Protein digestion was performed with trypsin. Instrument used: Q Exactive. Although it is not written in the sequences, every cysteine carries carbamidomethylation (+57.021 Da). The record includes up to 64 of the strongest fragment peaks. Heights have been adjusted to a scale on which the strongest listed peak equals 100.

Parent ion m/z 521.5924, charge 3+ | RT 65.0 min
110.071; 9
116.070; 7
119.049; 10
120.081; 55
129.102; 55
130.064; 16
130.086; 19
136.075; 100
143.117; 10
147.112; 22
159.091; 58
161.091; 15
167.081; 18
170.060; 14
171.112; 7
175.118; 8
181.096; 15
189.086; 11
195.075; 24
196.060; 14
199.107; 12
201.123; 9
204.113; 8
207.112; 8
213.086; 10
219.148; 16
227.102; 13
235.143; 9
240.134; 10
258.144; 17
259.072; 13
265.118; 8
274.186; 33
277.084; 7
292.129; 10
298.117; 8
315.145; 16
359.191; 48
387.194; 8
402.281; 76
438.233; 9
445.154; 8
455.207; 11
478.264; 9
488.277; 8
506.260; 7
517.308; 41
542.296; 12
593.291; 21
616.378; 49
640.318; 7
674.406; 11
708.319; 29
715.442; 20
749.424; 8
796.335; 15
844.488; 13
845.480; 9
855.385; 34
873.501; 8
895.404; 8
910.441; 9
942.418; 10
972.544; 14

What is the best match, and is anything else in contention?
EM[Oxidation]WQQEVVDVRK
Confidence: 99%

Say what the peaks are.
147.11 -> y(1), 402.28 -> y(3), 517.31 -> y(4), 616.38 -> y(5), 715.44 -> y(6), 844.49 -> y(7), 972.54 -> y(8), 277.08 -> b(2), 129.10 -> y(1)-H2O, 130.09 -> y(1)-NH3, 478.26 -> y(8)-NH3^2, 542.30 -> y(9)-NH3^2, 213.09 -> b(2)-CH4SO, 259.07 -> b(2)-H2O, 445.15 -> b(3)-H2O, 159.09 -> immonium W

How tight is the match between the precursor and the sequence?
Taking 521.5926 as the calculated m/z, the error equals -0.3 ppm.

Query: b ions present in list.
b2.

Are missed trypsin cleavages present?
1, C-terminal to R11.